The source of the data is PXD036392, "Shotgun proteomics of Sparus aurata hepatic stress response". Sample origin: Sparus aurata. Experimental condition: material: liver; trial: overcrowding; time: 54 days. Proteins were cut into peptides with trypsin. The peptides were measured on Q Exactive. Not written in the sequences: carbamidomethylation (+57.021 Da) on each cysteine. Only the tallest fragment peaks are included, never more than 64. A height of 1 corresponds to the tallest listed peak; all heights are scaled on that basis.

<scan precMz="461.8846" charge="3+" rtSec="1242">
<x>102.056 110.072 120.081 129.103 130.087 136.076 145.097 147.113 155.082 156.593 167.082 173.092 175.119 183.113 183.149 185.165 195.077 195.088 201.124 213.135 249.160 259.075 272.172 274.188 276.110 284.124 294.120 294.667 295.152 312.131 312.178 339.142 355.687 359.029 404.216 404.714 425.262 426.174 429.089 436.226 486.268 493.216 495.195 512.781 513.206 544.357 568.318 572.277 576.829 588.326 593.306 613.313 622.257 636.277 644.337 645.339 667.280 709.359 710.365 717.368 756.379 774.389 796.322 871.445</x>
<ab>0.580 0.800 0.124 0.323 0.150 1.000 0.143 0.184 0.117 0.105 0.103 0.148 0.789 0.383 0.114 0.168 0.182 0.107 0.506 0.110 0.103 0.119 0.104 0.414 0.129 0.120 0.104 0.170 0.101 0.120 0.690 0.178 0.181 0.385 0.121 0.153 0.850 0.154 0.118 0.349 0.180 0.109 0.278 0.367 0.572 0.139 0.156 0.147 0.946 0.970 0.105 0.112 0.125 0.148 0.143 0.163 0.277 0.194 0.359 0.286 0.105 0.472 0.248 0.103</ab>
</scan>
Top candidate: SSHGGSPGEYLHR
Probability: 0.99
PTMs: none | Formula: C58H86N20O20 | Calculated monoisotopic mass: 1382.6327 Da | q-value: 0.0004 | Termini: one end was not made by the enzyme
Fragment matches: 175.12 [y1], 312.18 [y2], 156.59 [y2 2+], 425.26 [y3], 213.14 [y3 2+], 588.33 [y4], 294.67 [y4 2+], 717.37 [y5], 774.39 [y6], 871.45 [y7], 436.23 [y7 2+], 312.13 [b3], 426.17 [b5], 513.21 [b6], 667.28 [b8], 796.32 [b9], 295.15 [y2-NH3], 756.38 [y6-H2O], 294.12 [b3-H2O], 495.20 [b6-H2O], 155.08 [internal-PG], 195.09 [internal-HG], 284.12 [internal-PGE], 339.14 [internal-SHGG], 102.06 [Imm-E], 110.07 [Imm-H], 136.08 [Imm-Y]